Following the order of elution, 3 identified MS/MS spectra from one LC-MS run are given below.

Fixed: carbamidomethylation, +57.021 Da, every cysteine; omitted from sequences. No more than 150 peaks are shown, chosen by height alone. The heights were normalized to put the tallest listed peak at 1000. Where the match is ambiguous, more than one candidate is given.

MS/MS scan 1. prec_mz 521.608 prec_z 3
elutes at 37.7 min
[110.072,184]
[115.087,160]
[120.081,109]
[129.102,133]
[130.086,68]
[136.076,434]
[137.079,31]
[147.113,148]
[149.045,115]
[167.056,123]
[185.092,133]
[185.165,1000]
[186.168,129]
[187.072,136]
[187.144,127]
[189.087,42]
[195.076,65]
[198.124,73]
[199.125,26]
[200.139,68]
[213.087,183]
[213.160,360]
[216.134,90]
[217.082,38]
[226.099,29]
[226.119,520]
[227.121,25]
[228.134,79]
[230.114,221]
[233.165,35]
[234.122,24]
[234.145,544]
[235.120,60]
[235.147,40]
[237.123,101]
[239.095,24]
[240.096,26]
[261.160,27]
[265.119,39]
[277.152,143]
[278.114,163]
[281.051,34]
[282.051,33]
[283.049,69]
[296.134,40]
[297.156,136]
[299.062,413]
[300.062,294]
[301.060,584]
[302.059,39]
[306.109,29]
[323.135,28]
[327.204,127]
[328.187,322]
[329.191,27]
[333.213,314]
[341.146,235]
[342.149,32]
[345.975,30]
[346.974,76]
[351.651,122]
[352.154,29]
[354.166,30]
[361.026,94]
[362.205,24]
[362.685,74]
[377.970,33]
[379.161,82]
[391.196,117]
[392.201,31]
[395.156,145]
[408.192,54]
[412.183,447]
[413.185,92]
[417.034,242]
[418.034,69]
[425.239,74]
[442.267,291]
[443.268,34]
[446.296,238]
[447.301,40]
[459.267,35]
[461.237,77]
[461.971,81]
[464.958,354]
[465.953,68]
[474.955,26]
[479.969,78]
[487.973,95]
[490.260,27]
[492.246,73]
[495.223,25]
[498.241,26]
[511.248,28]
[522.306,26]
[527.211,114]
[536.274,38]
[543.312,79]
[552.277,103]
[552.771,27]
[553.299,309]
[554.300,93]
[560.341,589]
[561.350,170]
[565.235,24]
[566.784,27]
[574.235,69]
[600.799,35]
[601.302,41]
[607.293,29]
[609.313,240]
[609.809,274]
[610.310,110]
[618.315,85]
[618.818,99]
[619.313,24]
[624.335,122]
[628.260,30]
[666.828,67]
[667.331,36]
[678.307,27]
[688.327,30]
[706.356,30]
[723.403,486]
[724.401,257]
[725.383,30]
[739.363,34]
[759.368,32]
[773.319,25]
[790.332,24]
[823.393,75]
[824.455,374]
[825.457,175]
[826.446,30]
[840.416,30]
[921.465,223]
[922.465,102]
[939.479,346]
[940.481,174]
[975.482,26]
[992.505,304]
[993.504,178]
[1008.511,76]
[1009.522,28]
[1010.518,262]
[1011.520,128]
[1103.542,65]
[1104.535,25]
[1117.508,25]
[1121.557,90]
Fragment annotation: 129.102 (y1-H2O), 130.086 (y1-NH3), 136.076 (immonium Y), 137.079 (immonium Y 13C), 147.113 (y1), 185.092 (int. DP-CO), 185.165 (a2), 186.168 (a2 13C), 187.072 (int. AD), 189.087 (int. DT-CO), 198.124 (int. PQ-CO), 199.125 (int. PQ-CO 13C), 200.139 (int. NL-CO), 213.087 (int. DP), 213.160 (b2), 216.134 (y2-H2O), 217.082 (int. DT), 226.119 (int. PQ), 227.121 (int. PQ 13C), 228.134 (int. NL), 234.145 (y2), 235.147 (y2 13C), 237.123 (int. TY-CO), 265.119 (int. TY), 278.114 (int. YN), 297.156 (int. PQA), 327.204 (int. NLV), 328.187 (b3), 329.191 (b3 13C), 333.213 (y3), 341.146 (int. DPQ), 342.149 (int. DPQ 13C), 362.205 (y6^2+), 379.161 (int. TYN), 391.196 (int. YNL), 392.201 (int. YNL 13C), 412.183 (int. DPQA), 413.185 (int. DPQA 13C), 425.239 (b4), 446.296 (y4), 447.301 (y4 13C), 461.237 (y8-H2O^2+), 492.246 (int. TYNL), 536.274 (b5-NH3), 543.312 (y5-NH3), 553.299 (b5), 554.300 (b5 13C), 560.341 (y5), 561.350 (y5 13C), 609.313 (y11-H2O^2+), 609.809 (y11-NH3^2+), 610.310 (y11-NH3^2+ 13C), 618.315 (y11^2+), 618.818 (y11^2+ 13C), 624.335 (b6), 666.828 (y12-H2O^2+), 667.331 (y12-H2O^2+ 13C), 723.403 (y6), 724.401 (y6 13C), 739.363 (b7), 824.455 (y7), 825.457 (y7 13C), 840.416 (b8), 921.465 (y8-H2O), 922.465 (y8-H2O 13C), 939.479 (y8), 940.481 (y8 13C), 992.505 (y9-H2O), 993.504 (y9-H2O 13C), 1010.518 (y9), 1011.520 (y9 13C), 1117.508 (b10), 1121.557 (y10-NH3)
Putative IDs: {"VIDPQADTYNLVSK": "99%"}
Source protein: Melanoma-associated antigen E2 (MAGEE2, Q8TD90)

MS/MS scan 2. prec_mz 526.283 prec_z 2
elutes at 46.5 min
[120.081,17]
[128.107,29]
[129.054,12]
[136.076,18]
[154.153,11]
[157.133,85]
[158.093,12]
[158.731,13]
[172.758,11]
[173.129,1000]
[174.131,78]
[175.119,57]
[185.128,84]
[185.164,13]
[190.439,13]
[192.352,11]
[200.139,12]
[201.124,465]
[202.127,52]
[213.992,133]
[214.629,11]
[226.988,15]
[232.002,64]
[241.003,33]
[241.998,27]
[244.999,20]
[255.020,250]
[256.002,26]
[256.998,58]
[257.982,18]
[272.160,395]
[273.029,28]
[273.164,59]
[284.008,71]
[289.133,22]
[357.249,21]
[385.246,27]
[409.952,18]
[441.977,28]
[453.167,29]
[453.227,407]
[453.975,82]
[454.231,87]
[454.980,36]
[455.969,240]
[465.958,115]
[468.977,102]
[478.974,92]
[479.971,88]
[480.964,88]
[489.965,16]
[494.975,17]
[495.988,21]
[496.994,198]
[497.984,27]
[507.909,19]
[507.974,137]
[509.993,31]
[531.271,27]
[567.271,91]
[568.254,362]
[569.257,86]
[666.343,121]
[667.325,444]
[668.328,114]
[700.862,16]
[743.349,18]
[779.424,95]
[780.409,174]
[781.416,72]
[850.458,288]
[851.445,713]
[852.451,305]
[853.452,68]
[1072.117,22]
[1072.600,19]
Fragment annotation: 120.081 (immonium F), 157.133 (int. IA-CO), 158.093 (y1-NH3), 173.129 (a2), 174.131 (a2 13C), 175.119 (y1), 185.128 (int. IA), 201.124 (b2), 202.127 (b2 13C), 272.160 (b3), 273.164 (b3 13C), 289.133 (y2-NH3), 357.249 (a4), 385.246 (b4), 453.227 (y3), 454.231 (y3 13C), 568.254 (y4), 569.257 (y4 13C), 667.325 (y5), 668.328 (y5 13C), 780.409 (y6), 781.416 (y6 13C), 851.445 (y7), 852.451 (y7 13C), 853.452 (y7 13C2)
Putative IDs: {"SIALVN[+0.9840]FMR": "99%"}
Source protein: Melanoma-associated antigen E2 (MAGEE2, Q8TD90)

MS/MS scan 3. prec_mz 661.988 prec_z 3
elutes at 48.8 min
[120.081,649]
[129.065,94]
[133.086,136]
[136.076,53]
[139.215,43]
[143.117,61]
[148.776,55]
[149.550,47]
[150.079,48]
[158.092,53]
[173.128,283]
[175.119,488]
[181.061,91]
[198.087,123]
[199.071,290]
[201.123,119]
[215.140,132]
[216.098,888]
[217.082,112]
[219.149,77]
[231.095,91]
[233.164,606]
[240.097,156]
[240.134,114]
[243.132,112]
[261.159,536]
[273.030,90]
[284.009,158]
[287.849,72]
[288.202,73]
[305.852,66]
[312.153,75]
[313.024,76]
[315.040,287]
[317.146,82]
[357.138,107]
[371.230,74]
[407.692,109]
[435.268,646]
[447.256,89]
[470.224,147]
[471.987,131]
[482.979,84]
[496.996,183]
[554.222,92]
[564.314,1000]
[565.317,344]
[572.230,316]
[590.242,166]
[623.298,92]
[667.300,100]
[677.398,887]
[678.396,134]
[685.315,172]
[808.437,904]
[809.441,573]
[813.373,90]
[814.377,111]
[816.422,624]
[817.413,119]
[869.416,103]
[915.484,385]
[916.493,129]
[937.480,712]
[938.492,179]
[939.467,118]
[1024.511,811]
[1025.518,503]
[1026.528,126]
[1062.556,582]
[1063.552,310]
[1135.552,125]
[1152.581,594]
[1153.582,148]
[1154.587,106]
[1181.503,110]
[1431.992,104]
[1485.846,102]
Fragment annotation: 120.081 (immonium F), 158.092 (y1-NH3), 173.128 (int. SI-CO), 175.119 (y1), 198.087 (b2-H2O), 199.071 (b2-NH3), 201.123 (int. SI), 215.140 (int. LE-CO), 216.098 (b2), 217.082 (int. SE), 231.095 (int. TE), 233.164 (int. FL-CO), 243.132 (int. LE), 261.159 (int. FL), 288.202 (y2), 317.146 (b3), 435.268 (y3), 564.314 (y4), 565.317 (y4 13C), 572.230 (b6-H2O), 590.242 (b6), 677.398 (y5), 678.396 (y5 13C), 685.315 (b7-H2O), 808.437 (y6), 809.441 (y6 13C), 813.373 (b8-H2O), 814.377 (b8-H2O 13C), 937.480 (y7), 1024.511 (y8), 1025.518 (y8 13C), 1026.528 (y8 13C2), 1135.552 (y9-NH3), 1152.581 (y9), 1153.582 (y9 13C), 1154.587 (y9 13C2)
Putative IDs: {"SQTEGSIQQSEMLEFLR isolated at M+1": "90%"}
Source protein: Melanoma-associated antigen E2 (MAGEE2, Q8TD90)

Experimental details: Source species: Homo sapiens. Peptides were generated by digestion with trypsin. Fragment ions were generated by HCD.